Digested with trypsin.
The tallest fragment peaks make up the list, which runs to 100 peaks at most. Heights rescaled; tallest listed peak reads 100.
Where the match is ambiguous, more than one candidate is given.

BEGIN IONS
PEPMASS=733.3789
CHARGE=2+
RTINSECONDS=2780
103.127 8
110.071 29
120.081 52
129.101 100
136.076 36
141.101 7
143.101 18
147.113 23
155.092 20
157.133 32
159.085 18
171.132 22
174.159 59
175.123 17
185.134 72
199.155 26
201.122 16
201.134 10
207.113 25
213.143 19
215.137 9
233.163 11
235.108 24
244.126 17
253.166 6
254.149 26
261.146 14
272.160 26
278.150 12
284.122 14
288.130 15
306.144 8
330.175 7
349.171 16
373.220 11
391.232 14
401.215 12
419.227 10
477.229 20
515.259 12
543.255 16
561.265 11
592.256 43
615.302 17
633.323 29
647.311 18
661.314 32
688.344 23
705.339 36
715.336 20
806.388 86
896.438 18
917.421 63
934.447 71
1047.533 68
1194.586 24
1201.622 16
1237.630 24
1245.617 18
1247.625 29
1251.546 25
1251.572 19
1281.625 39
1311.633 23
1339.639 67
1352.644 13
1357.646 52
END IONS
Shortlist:
- LASFLQTIDQSDK (confidence 0.99)
Modified residues: none
Chemical formula: C64H104N16O23
Calculated mass: 1464.7460 Da
Matched intensity: 45%
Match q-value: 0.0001
Order not fixed by the main ion series: L1-A2, S11-D12
Labelled peaks:
| m/z | ion |
|---|---|
| 120.081 | imm. F |
| 129.101 | y1-18 |
| 147.113 | y1 |
| 157.133 | a2 |
| 244.126 | y2-18 |
| 254.149 | b3-18 |
| 272.160 | b3 |
| 306.144 | int. ASF |
| 349.171 | y3 |
| 391.232 | a4 |
| 401.215 | b4-18 |
| 419.227 | b4 |
| 477.229 | y4 |
| 515.259 | y9-18^2 |
| 592.256 | y5 |
| 705.339 | y6 |
| 806.388 | y7 |
| 917.421 | y8-17 |
| 934.447 | y8 |
| 1047.533 | y9 |
| 1194.586 | y10 |
| 1281.625 | y11 |